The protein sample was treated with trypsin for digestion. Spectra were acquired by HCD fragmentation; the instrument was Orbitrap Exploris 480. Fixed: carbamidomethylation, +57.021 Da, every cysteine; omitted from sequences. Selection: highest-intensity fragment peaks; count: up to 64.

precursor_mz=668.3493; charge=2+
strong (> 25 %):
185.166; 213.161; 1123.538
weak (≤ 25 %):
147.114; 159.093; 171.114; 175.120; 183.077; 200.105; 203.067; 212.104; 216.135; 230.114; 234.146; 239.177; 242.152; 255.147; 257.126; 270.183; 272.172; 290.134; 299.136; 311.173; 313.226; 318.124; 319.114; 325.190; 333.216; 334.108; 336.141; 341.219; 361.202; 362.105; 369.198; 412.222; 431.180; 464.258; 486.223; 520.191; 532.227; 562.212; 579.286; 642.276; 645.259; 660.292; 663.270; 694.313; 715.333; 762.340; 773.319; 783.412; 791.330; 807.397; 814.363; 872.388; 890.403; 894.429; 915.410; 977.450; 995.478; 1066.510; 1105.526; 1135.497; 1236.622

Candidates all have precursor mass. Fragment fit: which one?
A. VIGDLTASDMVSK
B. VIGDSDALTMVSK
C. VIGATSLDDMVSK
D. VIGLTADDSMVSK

Best fit: C
Matched b and y ions per candidate: 10 for A, 9 for B, 15 for C and 9 for D.

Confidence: 99%
Fragment assignments: {"y1": 147.11, "int. IG": 171.11, "a2": 185.17, "int. GAT-H2O": 212.10, "b2": 213.16, "y2-H2O": 216.14, "int. GAT": 230.11, "y2": 234.15, "int. IGA": 242.15, "b3": 270.18, "a4": 313.23, "y3": 333.22, "b4": 341.22, "int. DDM": 362.11, "int. SLDD": 431.18, "y4": 464.26, "y5": 579.29, "y6": 694.31, "y7": 807.40, "y8": 894.43, "y9": 995.48, "y10": 1066.51, "y11-H2O": 1105.53, "y11": 1123.54, "y12": 1236.62}